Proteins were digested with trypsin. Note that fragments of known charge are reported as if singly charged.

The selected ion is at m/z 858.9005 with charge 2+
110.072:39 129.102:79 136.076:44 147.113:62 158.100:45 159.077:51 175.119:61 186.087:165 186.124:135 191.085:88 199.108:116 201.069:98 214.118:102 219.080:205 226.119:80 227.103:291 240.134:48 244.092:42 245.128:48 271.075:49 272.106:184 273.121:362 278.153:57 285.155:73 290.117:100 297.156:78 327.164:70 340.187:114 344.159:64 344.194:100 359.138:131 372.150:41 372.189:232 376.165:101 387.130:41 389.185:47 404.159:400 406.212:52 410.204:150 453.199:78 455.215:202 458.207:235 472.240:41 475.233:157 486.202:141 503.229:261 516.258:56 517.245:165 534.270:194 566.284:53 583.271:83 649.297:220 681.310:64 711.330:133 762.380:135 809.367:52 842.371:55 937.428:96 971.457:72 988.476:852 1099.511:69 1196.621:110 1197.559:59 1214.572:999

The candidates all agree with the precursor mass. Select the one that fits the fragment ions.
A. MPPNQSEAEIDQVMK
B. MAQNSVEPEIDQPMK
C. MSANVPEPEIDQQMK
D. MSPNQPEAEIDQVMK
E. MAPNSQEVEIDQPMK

C, i.e. MSANVPEPEIDQQMK. Matched b and y ion counts: 2 for A, 3 for B, 12 for C, 3 for D and 3 for E.

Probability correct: 0.99
Marked peaks:
- 1214.572: y10+
- 988.476: y8+
- 404.159: b4+
- 273.121: SAN internal
- 227.103: PE internal
- 503.229: b5+
- 372.189: SANV internal
- 649.297: y5+
- 219.080: b2+
- 455.215: PEID internal
- 534.270: y4+
- 272.106: b3-H2O+
- 517.245: y4-NH3+
- 186.087: AN internal
- 475.233: a5+
- 486.202: b5-NH3+
- 186.124: NV-CO internal
- 762.380: y6+
- 711.330: PEIDQQ internal
- 199.108: PE-CO internal
- 340.187: PEI internal
- 214.118: NV internal
- 376.165: a4+
- 290.117: b3+
- 201.069: b2-H2O+
- 191.085: a2+
- 583.271: PEIDQ internal
- 129.102: y1-H2O+
- 453.199: PEPE internal
- 285.155: ANV internal
- 971.457: y8-NH3+
- 1099.511: y9-H2O+
- 681.310: PEPEID internal
- 147.113: y1+
- 278.153: y2+
- 516.258: y4-H2O+
- 566.284: PEPEI internal
- 406.212: y3+
- 159.077: SA internal
- 389.185: y3-NH3+
- 244.092: DQ internal
- 372.150: DQQ internal
- 387.130: b4-NH3+